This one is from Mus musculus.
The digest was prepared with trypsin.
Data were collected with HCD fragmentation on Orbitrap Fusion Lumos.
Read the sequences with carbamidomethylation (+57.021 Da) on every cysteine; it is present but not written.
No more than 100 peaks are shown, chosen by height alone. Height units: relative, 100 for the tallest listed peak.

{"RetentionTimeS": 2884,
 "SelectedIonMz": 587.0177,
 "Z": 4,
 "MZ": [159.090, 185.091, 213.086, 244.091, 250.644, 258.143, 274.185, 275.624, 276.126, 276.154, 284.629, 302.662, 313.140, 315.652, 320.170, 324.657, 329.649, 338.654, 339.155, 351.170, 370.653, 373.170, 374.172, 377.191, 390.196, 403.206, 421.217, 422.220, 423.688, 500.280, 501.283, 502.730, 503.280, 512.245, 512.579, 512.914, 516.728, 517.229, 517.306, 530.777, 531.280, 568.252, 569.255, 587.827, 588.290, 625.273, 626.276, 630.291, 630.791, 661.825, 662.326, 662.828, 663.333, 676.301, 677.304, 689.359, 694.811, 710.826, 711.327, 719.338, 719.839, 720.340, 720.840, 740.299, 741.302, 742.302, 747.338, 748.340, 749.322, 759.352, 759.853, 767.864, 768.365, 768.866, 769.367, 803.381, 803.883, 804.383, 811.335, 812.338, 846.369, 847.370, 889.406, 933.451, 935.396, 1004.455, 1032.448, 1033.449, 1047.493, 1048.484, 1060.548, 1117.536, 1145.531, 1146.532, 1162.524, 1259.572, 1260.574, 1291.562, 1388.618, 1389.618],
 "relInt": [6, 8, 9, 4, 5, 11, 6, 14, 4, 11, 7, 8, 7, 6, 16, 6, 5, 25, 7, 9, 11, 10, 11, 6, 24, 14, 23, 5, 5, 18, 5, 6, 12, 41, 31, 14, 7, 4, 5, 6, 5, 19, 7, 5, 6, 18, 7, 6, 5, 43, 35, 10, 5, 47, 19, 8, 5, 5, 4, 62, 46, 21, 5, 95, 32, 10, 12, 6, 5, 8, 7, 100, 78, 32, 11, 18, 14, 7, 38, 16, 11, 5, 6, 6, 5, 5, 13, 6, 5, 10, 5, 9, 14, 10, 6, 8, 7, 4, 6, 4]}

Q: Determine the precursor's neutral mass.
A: From (m/z − 1.00728) × 4 we get 2344.042 Da.

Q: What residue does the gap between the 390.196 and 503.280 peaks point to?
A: The gap is 113.084, which matches leucine or isoleucine (L/I), residue mass 113.084.

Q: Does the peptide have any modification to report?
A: Yes. On the peptide: oxidation on M4.

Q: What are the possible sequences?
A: RYTM(ox)GDAPDFDRSQWLNEK
Estimated confidence: 0.99
Lower-ranked matches: none found

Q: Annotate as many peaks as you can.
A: y12++ at 767.86 | b6 at 740.30 | y12++ M+1 at 768.37 | y11++ at 719.34 | b6-CH4SO at 676.30 | y11++ M+1 at 719.84 | y10++ at 661.83 | y12+++ at 512.25 | b7 at 811.34 | y10++ M+1 at 662.33 | y12++ M+2 at 768.87 | b6 M+1 at 741.30 | y12+++ M+1 at 512.58 | y3 at 390.20 | b3 at 421.22 | y11++ M+2 at 720.34 | b6-CH4SO M+1 at 677.30 | b4 at 568.25 | y13++ at 803.38 | b5 at 625.27 | b7 M+1 at 812.34 | b2 at 320.17 | y13++ M+1 at 803.88 | y12+++ M+2 at 512.91 | b3-H2O at 403.21 | b4-H2O++ at 275.62 | b7-CH4SO at 747.34 | y4 at 503.28 | y2 at 276.15 | b6++ at 370.65 | y12++ M+3 at 769.37 | y2-H2O at 258.14 | b6 M+2 at 742.30 | y10++ M+2 at 662.83 | y3-NH3 at 373.17 | int. PD at 213.09 | y5 at 689.36 | y12-NH3++ at 759.35 | int. PD-CO at 185.09 | b4++ at 284.63 | b4 M+1 at 569.26 | b5++ at 313.14 | b5 M+1 at 626.28 | y13++ M+2 at 804.38 | y12-NH3++ M+1 at 759.85 | W immonium at 159.09 | b7-CH4SO M+1 at 748.34 | y8++ at 530.78 | y15++ at 889.41 | y11-NH3++ at 710.83 | b3 M+1 at 422.22 | y11++ M+3 at 720.84 | y8++ M+1 at 531.28 | y8 at 1060.55 | y10++ M+3 at 663.33 | b4-H2O++ M+1 at 276.13 | int. NE at 244.09 | y11-NH3++ M+1 at 711.33

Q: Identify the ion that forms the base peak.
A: Assignment for m/z 767.864: y12++, i.e. the last 12 residues (PDFDRSQWLNEK), charge 2+.